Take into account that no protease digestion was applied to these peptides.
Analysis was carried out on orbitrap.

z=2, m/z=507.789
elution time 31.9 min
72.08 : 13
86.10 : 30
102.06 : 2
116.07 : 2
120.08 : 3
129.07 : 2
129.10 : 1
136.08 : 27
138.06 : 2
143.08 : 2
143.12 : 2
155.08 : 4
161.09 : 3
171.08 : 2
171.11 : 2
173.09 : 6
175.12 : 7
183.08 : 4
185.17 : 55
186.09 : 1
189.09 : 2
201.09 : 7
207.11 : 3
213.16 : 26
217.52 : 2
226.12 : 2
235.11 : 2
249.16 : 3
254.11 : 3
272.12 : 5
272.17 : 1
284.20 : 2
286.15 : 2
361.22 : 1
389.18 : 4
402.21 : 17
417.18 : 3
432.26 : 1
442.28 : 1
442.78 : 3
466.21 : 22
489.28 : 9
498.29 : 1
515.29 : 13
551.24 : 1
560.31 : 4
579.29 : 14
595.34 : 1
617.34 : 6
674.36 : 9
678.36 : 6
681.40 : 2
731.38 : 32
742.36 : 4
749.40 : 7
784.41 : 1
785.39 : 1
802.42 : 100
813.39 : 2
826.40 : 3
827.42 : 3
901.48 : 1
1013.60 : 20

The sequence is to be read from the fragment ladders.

With a charge of 2+, the precursor at m/z 507.789 amounts to 1013.563 Da as a neutral molecule.

The y-ion series, read from the C-terminus, with a start of 19.018 (water plus a proton):
y1 175.12: +156.10 = R
y3 361.22: +186.10 = possibly S + V (order not shown)
y4 432.26: +71.04 = A
y5 489.28: +57.02 = G
y6 560.31: +71.03 = A
y7 617.34: +57.03 = G
y8 674.36: +57.02 = G
y9 731.38: +57.02 = G
y10 802.42: +71.04 = A
y11 901.48: +99.06 = V
From: last y ion; to: whole peptide (MH+); difference: 113.09 = L/I

b series, read from the N-terminus, beginning at a proton (1.007):
b2 213.16: +212.15 = possibly L/I + V (order not shown)
b3 284.20: +71.04 = A

From these steps alone: LVAGGGAGA{186.10}R. Each L may be isoleucine.

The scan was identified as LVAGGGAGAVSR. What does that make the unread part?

The gap of 186.10 is VS, calculated 186.100.
Calculated mass 1013.562 Da; observed 1013.563 Da.

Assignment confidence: near certain, 99%
Marked peaks: 72.08: imm V | 86.10: imm L/I | 129.07: AG internal | 143.12: VA-CO internal | 171.11: VA internal | 175.12: y(1) | 185.17: a(2) | 186.09: AGG internal | 213.16: b(2) | 284.20: b(3) | 361.22: y(3) | 432.26: y(4) | 489.28: y(5) | 560.31: y(6) | 617.34: y(7) | 674.36: y(8) | 731.38: y(9) | 784.41: y(10)-H2O | 785.39: y(10)-NH3 | 802.42: y(10) | 901.48: y(11)